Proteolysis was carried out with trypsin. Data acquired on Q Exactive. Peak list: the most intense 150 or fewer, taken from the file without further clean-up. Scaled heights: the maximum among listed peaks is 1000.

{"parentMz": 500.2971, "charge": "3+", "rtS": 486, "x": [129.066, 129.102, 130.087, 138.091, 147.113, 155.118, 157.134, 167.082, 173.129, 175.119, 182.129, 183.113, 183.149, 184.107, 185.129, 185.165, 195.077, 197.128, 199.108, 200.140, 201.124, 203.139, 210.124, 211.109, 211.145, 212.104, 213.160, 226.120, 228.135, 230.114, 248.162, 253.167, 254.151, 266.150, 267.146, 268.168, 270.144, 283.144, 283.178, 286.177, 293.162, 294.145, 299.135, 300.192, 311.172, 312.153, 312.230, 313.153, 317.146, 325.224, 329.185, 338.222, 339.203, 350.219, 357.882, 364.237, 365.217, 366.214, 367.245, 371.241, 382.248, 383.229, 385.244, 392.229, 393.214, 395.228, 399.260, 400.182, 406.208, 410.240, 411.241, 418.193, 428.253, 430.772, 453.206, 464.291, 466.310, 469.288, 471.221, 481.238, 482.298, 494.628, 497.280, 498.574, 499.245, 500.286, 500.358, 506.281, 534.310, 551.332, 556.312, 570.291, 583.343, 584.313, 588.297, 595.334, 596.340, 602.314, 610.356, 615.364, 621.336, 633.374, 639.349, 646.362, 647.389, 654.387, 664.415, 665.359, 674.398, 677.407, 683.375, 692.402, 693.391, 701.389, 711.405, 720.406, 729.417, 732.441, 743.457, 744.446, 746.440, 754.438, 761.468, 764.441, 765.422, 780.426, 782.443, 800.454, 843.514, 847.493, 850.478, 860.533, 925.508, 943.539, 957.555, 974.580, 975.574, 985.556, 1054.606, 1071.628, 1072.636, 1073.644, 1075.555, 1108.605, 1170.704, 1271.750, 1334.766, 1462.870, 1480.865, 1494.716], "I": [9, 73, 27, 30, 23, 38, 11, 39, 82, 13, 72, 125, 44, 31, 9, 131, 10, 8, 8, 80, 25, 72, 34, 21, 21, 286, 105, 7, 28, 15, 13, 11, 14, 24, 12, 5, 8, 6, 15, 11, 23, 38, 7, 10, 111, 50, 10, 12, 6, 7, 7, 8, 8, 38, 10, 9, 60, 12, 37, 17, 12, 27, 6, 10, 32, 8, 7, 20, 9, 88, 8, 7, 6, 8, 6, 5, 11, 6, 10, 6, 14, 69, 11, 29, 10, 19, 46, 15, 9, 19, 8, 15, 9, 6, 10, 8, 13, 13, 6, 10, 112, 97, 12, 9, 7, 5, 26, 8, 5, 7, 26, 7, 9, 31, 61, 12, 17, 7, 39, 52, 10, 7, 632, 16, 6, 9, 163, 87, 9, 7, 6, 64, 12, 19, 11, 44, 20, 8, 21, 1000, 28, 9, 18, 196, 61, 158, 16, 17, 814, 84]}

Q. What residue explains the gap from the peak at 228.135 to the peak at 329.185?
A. Between the peaks lies a gap of 101.050, matching threonine (T), for which the residue mass is 101.048.

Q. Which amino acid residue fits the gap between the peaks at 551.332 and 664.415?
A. The gap is 113.083, which matches leucine or isoleucine (L/I), residue mass 113.084.

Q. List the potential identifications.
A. QVTVPNVPIRFTK - 0.99

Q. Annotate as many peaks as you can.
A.
| m/z | ion |
|---|---|
| 147.113 | y1 |
| 248.162 | y2 |
| 395.228 | y3 |
| 551.332 | y4 |
| 664.415 | y5 |
| 761.468 | y6 |
| 860.533 | y7 |
| 430.772 | y7²⁺ |
| 974.580 | y8 |
| 1071.628 | y9 |
| 1170.704 | y10 |
| 1271.750 | y11 |
| 228.135 | b2 |
| 329.185 | b3 |
| 428.253 | b4 |
| 639.349 | b6 |
| 129.102 | y1-H2O |
| 130.087 | y1-NH3 |
| 534.310 | y4-NH3 |
| 647.389 | y5-NH3 |
| 743.457 | y6-H2O |
| 744.446 | y6-NH3 |
| 843.514 | y7-NH3 |
| 957.555 | y8-NH3 |
| 1054.606 | y9-NH3 |
| 210.124 | b2-H2O |
| 211.109 | b2-NH3 |
| 311.172 | b3-H2O |
| 312.153 | b3-NH3 |
| 410.240 | b4-H2O |
| 621.336 | b6-H2O |
| 720.406 | b7-H2O |
| 1334.766 | b12-H2O |
| 200.140 | a2 |
| 173.129 | internal VT-CO |
| 183.113 | internal VT-H2O |
| 183.149 | internal PI-CO |
| 184.107 | internal PN-CO |
| 197.128 | internal VP |
| 201.124 | internal VT |
| 211.145 | internal PI |
| 212.104 | internal PN |
| 300.192 | internal VTV |
| 367.245 | internal PIR |
| 615.364 | internal PIRFT |
| 677.407 | internal PNVPIR |
| 411.241 | b4-H2O 13C |
| 1072.636 | y9 13C |
| 1073.644 | y9 13C2 |

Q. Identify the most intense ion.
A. The identity of the m/z 1071.628 peak is y9: the last 9 residues (PNVPIRFTK), charge 1+.

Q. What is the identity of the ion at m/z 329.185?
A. That's b3 at m/z 329.185, in other words the first 3 residues (QVT), charge 1+.